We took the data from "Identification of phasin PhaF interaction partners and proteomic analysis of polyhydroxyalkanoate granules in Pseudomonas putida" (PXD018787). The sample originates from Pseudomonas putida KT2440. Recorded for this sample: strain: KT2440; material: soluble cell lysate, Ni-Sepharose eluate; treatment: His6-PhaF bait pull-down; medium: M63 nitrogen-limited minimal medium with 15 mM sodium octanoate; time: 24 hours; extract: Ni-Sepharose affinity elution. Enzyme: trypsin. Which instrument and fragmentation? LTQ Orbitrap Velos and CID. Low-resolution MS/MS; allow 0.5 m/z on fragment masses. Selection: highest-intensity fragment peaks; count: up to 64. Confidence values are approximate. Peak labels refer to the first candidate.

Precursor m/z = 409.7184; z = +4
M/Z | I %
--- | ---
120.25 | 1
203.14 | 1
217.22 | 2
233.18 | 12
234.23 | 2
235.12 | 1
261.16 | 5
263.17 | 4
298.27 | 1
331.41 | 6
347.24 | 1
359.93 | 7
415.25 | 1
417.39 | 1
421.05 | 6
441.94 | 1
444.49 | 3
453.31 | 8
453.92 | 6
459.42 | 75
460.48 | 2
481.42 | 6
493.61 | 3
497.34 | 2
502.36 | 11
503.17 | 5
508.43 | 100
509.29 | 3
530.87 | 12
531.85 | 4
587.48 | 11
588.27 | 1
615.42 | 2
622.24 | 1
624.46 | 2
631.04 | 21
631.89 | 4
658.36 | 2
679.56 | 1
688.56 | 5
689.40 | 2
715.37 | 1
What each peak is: 331.41 is y5++, 359.93 is y6++ +G, 481.42 is y8++ +KD, 530.87 is y9++ +V, 587.48 is y10++ +L, 631.04 is y11++ +S, 421.05 is y11+++, 688.56 is y12++ +D, 459.42 is y12+++, 508.43 is y13+++ +F, 261.16 is b2+ +LF, 502.36 is y13-H2O+++, 233.18 is a2+
Possible sequences:
- LFDSLVKDGEK[+57.0215]AEK (prob. 0.35)
- LFDSLVKDGE[+57.0215]KAEK (prob. 0.25)
- LFDSLVKD[+57.0215]GEKAEK (prob. 0.10)
- LFDSLVKDGEKAE[+57.0215]K (prob. 0.05)